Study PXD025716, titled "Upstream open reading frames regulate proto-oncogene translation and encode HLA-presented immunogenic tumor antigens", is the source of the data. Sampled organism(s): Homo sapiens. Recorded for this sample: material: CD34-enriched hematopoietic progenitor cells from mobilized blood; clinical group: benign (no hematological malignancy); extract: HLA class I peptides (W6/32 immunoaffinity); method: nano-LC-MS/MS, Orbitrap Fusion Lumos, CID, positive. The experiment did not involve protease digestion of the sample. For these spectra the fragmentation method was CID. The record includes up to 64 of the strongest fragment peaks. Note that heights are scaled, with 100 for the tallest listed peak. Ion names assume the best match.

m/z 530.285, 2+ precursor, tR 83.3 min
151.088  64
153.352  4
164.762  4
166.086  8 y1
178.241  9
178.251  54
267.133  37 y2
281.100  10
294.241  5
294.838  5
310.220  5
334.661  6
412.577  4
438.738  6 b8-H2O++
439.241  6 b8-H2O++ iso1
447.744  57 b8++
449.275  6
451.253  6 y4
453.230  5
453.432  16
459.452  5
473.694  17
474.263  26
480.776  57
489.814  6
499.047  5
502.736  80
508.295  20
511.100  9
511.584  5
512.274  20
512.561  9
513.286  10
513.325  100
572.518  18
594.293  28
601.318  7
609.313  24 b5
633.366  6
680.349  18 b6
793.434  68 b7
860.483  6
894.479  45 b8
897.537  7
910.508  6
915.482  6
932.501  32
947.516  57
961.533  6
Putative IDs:
- RTFGFALTF (99%)
Mods: none
Formula: C52H74N12O12
Calculated mass: 1058.5549 Da
Bonds covered: 4 of 8
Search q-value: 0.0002